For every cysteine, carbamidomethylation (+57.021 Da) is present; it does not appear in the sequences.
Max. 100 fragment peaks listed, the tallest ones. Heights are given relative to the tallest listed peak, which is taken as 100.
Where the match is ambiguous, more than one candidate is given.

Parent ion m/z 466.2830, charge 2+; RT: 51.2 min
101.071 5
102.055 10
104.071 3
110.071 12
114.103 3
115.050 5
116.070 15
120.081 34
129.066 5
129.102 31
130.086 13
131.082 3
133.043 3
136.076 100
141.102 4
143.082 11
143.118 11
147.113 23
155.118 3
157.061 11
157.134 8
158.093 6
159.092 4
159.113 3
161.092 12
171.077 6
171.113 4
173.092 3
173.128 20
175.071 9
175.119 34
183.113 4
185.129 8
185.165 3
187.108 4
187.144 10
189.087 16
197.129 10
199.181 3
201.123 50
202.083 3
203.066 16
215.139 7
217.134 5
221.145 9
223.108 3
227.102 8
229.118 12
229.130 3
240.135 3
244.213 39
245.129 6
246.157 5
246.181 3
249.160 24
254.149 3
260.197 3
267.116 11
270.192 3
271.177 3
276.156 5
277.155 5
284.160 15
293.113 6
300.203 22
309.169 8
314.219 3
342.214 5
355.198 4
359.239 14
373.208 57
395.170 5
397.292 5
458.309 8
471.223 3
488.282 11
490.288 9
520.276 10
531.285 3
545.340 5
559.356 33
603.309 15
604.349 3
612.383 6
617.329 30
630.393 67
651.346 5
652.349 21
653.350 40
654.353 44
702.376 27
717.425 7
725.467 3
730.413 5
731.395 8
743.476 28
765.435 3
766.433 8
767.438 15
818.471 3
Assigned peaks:
mz,ion
175.12,y1 +R
246.16,y2 +A
359.24,y3 +L
458.31,y4 +V
559.36,y5 +T
630.39,y6 +A
743.48,y7 +I
189.09,b2 +ST
373.21,b4 +IA
158.09,y1-17
229.13,y2-17
342.21,y3-17
221.15,y4-17^2
271.18,y5-18^2
612.38,y6-18
725.47,y7-18
171.08,b2-18
284.16,b3-18
355.20,b4-18
161.09,a2
Assignment: STIATVLAR (confident)
Modifications: none
Chemical formula: C40H74N12O13
Monoisotopic mass: 930.5498 Da
Mass error: +1.7 ppm
Share of listed intensity explained: 26%
Taxon: Entamoeba histolytica
Order taken from the database: S1-T2

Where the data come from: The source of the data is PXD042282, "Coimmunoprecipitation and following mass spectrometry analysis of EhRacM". The sample was prepared from Entamoeba histolytica HM-1:IMSS. Conditions of this sample: strain: HM-1:IMSS; material: trophozoites; genotype: HA-EhRacM overexpression; treatment: DSP crosslinking; medium: BIS medium; extract: anti-HA co-immunoprecipitation eluate. Digestion enzyme: trypsin. Recorded on Orbitrap Fusion Lumos.